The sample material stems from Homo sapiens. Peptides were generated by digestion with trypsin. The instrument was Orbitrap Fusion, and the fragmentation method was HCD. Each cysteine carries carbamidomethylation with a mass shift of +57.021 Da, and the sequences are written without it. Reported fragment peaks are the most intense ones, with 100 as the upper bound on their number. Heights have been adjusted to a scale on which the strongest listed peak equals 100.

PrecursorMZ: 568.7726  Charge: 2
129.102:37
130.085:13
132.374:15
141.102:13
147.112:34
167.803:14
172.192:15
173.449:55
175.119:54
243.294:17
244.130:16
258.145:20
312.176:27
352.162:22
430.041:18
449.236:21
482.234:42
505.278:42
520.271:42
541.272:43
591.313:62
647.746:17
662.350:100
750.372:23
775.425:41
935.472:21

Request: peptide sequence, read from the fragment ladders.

Precursor m/z = 568.7726, charge = 2+, neutral mass = 1135.531 Da.

y ions, from the C-terminus, starting at water plus a proton (19.018):
y1 175.119: +156.101 = R
y2 312.176: +137.057 = H
y3 449.236: +137.060 = H
y4 520.271: +71.035 = A
y5 591.313: +71.042 = A
y6 662.350: +71.037 = A
y7 775.425: +113.075 = L/I
y8 935.472: +160.047 = C(+57.02)
From the end of the y ladder to the whole peptide (MH+): 201.07 = possibly N + S

Sequence with mass gaps: <201.07>CLAAAHHR. L = Leu or Ile.

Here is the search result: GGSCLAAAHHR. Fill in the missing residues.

The gap of 201.07 is GGS, calculated 201.075.
Whole peptide: calculated 1135.531 Da, measured 1135.531.

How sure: 0.99
Ions assigned:
m/z 175.12: y1
m/z 312.18: y2
m/z 449.24: y3
m/z 520.27: y4
m/z 591.31: y5
m/z 662.35: y6
m/z 775.43: y7
m/z 935.47: y8